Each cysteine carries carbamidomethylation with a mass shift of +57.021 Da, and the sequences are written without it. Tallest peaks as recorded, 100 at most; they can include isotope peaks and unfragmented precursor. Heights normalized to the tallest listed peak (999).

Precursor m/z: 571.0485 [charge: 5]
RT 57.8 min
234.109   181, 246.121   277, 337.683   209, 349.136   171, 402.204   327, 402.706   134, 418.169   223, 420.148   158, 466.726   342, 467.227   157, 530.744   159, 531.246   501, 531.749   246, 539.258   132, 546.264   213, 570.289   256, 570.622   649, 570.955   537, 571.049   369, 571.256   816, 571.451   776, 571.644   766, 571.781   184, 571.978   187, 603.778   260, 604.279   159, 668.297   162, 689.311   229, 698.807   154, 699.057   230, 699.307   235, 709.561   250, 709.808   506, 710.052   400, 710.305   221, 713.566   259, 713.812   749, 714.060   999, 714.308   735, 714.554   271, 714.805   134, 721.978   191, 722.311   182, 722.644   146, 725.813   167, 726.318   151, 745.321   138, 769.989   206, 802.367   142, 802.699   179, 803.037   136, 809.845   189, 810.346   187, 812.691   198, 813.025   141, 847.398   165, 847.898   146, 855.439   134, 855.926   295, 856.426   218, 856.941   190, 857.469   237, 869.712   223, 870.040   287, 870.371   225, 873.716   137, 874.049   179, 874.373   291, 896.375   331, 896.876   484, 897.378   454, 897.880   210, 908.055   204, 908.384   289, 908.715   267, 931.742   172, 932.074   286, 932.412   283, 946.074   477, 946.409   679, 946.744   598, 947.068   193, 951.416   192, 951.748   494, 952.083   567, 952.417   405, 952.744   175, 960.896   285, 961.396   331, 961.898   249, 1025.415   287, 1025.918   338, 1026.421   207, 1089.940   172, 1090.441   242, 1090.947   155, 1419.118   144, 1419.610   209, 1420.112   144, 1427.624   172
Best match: ESDDKPEIEDVGSDEEEEEKKDGDK
Chance of being right: 0.99
Mods: none
Molecular formula: C114H179N29O56
Mass error: +0.4 ppm
Share of listed intensity explained: 34%
Bond coverage: 12 of 24
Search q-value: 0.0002
Order not fixed by the main ion series: E1-S2, D4-P6, E7-E9, D10-E16, D22-G23
Explained peaks: {"234.109": "c2", "246.121": "z2", "337.683": "z6^2+", "349.136": "c3", "402.204": "z7^2+", "402.706": "z7^2+ 13C", "418.169": "z4", "466.726": "z8^2+", "467.227": "z8^2+ 13C", "530.744": "c9^2+", "531.246": "z9^2+", "531.749": "z9^2+ 13C", "546.264": "z5", "571.049": "p^5+", "689.311": "c6", "721.978": "z19^3+", "722.311": "z19^3+ 13C", "722.644": "z19^3+ 13C2", "869.712": "c23^3+", "870.040": "c23^3+ 13C", "870.371": "c23^3+ 13C2", "873.716": "z23^3+", "874.049": "z23^3+ 13C", "896.375": "c16^2+", "896.876": "z16^2+", "897.378": "z16^2+ 13C", "897.880": "z16^2+ 13C2", "908.055": "c24^3+", "908.384": "c24^3+ 13C", "908.715": "c24^3+ 13C2", "960.896": "c17^2+", "961.396": "c17^2+ 13C", "961.898": "c17^2+ 13C2", "1025.415": "c18^2+", "1025.918": "c18^2+ 13C", "1026.421": "c18^2+ 13C2", "1089.940": "c19^2+", "1090.441": "c19^2+ 13C", "1090.947": "c19^2+ 13C2"}

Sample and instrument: Material from Mus musculus was analysed. Proteins were cut into peptides with trypsin. Peptides were fragmented with ETD and the spectra were recorded on LTQ Orbitrap Elite.